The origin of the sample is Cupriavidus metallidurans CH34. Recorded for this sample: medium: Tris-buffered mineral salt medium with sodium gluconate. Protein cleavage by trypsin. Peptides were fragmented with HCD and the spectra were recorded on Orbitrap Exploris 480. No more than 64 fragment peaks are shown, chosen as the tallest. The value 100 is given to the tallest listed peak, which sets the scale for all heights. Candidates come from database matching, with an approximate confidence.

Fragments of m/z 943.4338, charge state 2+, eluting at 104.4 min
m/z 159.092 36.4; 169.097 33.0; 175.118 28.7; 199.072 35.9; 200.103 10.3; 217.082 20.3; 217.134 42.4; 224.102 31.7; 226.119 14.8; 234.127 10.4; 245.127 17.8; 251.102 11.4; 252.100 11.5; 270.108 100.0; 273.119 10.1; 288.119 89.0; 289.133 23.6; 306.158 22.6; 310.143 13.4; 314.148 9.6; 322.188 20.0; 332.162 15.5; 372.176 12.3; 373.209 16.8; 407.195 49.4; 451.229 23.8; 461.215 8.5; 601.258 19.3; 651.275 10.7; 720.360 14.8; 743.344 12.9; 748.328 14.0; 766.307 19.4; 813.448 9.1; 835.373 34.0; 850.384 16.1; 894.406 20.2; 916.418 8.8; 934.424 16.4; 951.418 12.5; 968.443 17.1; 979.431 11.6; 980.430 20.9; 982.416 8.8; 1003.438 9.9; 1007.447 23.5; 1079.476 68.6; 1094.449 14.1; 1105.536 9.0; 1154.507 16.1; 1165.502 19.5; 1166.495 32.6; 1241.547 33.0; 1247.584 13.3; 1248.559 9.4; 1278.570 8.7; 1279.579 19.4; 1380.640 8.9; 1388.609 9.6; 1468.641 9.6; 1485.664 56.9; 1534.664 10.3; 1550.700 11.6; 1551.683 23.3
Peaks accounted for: 310.143 -> y3 | 407.195 -> y4 | 720.360 -> y7 | 1007.447 -> y10 | 1154.507 -> y11 | 1241.547 -> y12 | 1388.609 -> y13 | 1485.664 -> y14 | 743.344 -> y14++ | 217.082 -> b2 | 288.119 -> b3 | 1166.495 -> b11 | 1468.641 -> y14-NH3 | 199.072 -> b2-H2O | 270.108 -> b3-H2O | 934.424 -> precursor-H2O++ | 226.119 -> PAG internal | 314.148 -> PFS-H2O internal | 332.162 -> PFS internal | 651.275 -> PFSFGD internal
Call: ESALPFSFGDDKGQPAGY
Confidence: 99%
Modifications: none; Precursor mass error: +0.0 ppm; Measured neutral mass: 1884.853 Da; Residues the ladder does not order: E1-S2, G9-D11, K12-Q14, A16-Y18